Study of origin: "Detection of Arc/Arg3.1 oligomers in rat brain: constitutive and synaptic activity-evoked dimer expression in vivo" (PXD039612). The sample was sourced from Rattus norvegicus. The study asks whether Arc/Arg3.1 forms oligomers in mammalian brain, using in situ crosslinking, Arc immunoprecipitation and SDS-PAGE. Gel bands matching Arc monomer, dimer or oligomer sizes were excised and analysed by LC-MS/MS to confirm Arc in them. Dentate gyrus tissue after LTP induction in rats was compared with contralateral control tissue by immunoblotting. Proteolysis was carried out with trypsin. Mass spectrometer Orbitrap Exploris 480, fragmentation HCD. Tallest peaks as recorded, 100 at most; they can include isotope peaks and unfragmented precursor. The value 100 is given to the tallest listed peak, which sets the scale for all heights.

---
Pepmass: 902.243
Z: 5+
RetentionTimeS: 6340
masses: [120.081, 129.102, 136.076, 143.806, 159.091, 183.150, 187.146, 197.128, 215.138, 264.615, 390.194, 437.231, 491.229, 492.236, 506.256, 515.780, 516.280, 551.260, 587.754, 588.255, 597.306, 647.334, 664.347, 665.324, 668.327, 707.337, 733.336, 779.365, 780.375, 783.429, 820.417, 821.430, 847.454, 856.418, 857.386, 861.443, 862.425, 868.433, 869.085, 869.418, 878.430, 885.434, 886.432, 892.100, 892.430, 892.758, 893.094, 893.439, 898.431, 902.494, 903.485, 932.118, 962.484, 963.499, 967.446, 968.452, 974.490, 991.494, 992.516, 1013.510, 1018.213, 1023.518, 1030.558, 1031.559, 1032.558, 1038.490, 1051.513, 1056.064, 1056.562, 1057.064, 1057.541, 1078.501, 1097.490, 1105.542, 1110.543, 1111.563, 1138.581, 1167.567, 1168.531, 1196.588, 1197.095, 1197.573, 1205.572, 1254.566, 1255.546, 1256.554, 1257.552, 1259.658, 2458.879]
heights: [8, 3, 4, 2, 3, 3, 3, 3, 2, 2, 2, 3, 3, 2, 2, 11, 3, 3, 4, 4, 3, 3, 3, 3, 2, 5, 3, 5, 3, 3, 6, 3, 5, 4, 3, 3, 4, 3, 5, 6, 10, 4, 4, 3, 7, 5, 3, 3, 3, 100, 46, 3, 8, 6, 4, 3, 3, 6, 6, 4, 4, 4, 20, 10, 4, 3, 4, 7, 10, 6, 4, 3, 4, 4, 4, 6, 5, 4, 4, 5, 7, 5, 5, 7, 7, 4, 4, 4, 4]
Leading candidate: ELSHHEFFM[Oxidation]PGLVDTHIHAPQYAFAGSNVDLPLLDW[Dioxidation]LNK
Certainty: 35%
Ions assigned: 707.337 -> y5 | 820.417 -> y6 +L | 1030.558 -> y8 +PL | 515.780 -> y8(2+) | 733.336 -> b6 | 587.754 -> b9(2+) +FFM[Oxidation] | 892.100 -> b23(3+) | 129.102 -> y1-H2O | 1013.510 -> y8-NH3 | 1138.581 -> y20-NH3(2+) | 215.138 -> a2 | 120.081 -> immonium F | 136.076 -> immonium Y | 159.091 -> immonium W | 516.280 -> y8(2+) M+1 | 588.255 -> b9(2+) M+1 | 892.430 -> b23(3+) M+1 | 892.758 -> b23(3+) M+2 | 893.094 -> b23(3+) M+3 | 1031.559 -> y8 M+1 | 1032.558 -> y8 M+2